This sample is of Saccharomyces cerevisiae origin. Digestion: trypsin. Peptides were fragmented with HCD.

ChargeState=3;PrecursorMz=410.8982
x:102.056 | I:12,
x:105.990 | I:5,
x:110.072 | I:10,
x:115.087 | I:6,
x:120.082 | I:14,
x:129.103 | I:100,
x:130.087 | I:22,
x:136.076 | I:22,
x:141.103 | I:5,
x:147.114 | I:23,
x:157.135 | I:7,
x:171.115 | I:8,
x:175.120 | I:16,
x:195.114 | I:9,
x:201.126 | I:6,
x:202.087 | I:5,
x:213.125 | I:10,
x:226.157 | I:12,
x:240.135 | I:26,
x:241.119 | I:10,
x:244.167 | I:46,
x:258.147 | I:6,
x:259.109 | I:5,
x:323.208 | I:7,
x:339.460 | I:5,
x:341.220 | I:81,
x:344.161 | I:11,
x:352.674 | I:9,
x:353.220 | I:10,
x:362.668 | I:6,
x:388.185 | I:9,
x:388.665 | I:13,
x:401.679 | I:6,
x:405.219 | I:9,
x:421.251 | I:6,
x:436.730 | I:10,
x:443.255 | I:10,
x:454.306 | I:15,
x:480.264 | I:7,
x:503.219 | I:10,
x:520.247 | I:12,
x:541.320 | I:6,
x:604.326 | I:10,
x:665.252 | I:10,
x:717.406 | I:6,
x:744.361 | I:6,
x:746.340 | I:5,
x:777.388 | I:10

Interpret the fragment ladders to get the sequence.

The uncharged mass of the precursor at m/z 410.8982 (3+) is 1229.673 Da.

y series, C-terminal residue first, counted from water plus a proton (19.018):
y1 147.114: +128.096 = K
y2 244.167: +97.053 = P
y3 341.220: +97.053 = P
y4 454.306: +113.086 = L/I
MH+ exceeds the last y ion by 776.37, corresponding to an unread stretch

Reading from the N-terminal end, the b series starts at a proton (1.007):
b2 258.147: +257.140 = a gap, perhaps E + K, or R + T
b3 405.219: +147.072 = F
b4 520.247: +115.028 = D
b6 777.388: +257.141 = a gap, perhaps E + K, or R + T

Reading, N- to C-terminus: <257.140>FD<257.141>LPPK (unresolved stretches are given as masses). L stands for leucine or isoleucine, which have the same mass.

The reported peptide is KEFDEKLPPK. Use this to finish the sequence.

257.140 = KE (calculated 257.138)
257.141 = EK (calculated 257.138)
Its calculated mass is 1229.666 Da, and the precursor gives 1229.673.

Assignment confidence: 99%
Labelled peaks:
m/z 102.056: immonium E
m/z 120.082: immonium F
m/z 129.103: y1-H2O
m/z 130.087: y1-NH3
m/z 147.114: y1
m/z 171.115: y3 2+
m/z 195.114: int PP
m/z 226.157: y2-H2O
m/z 240.135: b2-H2O
m/z 241.119: b2-NH3
m/z 244.167: y2
m/z 258.147: b2
m/z 323.208: y3-H2O
m/z 341.220: y3
m/z 388.185: b3-NH3
m/z 405.219: b3
m/z 436.730: b7-H2O 2+
m/z 454.306: y4
m/z 503.219: b4-NH3
m/z 520.247: b4
m/z 777.388: b6